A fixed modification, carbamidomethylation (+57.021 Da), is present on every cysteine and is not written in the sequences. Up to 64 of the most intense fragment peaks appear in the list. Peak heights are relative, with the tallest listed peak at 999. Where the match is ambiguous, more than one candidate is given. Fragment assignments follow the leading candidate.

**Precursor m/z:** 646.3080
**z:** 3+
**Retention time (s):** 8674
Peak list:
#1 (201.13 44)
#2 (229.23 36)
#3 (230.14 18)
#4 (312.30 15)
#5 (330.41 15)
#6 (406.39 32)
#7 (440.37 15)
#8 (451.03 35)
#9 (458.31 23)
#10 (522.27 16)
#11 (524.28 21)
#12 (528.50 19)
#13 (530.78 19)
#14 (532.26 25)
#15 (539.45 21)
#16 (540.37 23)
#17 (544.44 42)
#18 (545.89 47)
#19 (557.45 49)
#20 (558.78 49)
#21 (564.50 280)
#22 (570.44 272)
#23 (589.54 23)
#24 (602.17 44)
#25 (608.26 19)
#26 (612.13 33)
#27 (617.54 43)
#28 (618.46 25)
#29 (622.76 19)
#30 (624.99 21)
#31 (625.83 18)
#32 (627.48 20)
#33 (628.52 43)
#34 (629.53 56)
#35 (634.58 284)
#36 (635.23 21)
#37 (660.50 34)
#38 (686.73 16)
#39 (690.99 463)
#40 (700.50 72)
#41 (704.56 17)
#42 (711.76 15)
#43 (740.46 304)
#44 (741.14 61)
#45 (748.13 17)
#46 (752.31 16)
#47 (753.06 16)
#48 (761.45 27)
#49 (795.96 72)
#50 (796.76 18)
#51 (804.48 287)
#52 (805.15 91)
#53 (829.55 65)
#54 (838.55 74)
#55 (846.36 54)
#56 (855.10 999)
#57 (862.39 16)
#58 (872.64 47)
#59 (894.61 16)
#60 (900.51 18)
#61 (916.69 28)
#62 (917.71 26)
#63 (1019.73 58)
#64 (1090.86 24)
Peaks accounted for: y6 (700.50); y7 (829.55); y8^2+ (451.03); y9^2+ (524.28); y11^2+ (617.54); y12^2+ (690.99); y13^2+ (740.46); y14^2+ (804.48); y15^2+ (855.10); y15^3+ (570.44); b2 (229.23); b4 (458.31); b5 (557.45); y15-H2O^3+ (564.50); b5-H2O (539.45); b5-NH3 (540.37)
Ranked matches:
1. DLTQVFADFAEGDFHPK | 99%
Calculated mass: 1935.9003 Da
Mass error: +1.0 ppm
Bond coverage: 9 of 16

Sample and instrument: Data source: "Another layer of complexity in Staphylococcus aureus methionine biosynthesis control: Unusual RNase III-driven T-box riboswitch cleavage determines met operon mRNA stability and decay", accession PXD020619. The sample under study is from Staphylococcus aureus subsp. aureus str. Newman. Sample details: strain: Newman; material: cells; medium: chemically defined medium without methionine; treatment: methionine addition after methionine deprivation; dose: 10 mM methionine; time: 60 min after methionine addition; method: Orbitrap Elite, label-free. Proteolysis: trypsin. Fragmentation used: CID. The fragment scans are low resolution (about ±0.5 m/z).